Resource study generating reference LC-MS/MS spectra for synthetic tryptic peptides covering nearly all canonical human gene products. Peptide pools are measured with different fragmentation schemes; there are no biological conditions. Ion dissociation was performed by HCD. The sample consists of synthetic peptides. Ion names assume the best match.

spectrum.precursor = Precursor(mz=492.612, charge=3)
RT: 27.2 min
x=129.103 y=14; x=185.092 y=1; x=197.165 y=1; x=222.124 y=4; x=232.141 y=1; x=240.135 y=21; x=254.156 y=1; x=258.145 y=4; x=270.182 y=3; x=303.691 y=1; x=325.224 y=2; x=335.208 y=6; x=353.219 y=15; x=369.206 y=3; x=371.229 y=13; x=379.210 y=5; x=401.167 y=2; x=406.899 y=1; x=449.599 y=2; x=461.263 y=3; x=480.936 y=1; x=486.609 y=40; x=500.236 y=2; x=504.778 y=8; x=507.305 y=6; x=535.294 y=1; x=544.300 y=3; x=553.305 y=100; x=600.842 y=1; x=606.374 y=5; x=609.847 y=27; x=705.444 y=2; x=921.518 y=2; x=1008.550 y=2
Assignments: int. PS (185.092), y2 (232.141), b2-H2O (240.135), y4(2+) (254.156), b2 (258.145), y5(2+) (303.691), y10(3+) (369.206), b3 (371.229), y3 (379.210), int. PSSE (401.167), y11(3+) (406.899), y12(3+) (449.599), y8(2+) (461.263), p-H2O(3+) (486.609), int. PSSEV (500.236), y9(2+) (504.778), y4 (507.305), y10-H2O(2+) (544.300), y10(2+) (553.305), y11-H2O(2+) (600.842), y5 (606.374), y11(2+) (609.847), y6 (705.444), y8 (921.518), y9 (1008.550)
Assignment: EKLPSSEVVKFGR [99%]
Matched intensity: 84%; Stretches of unproven order: S6-E7, G12-R13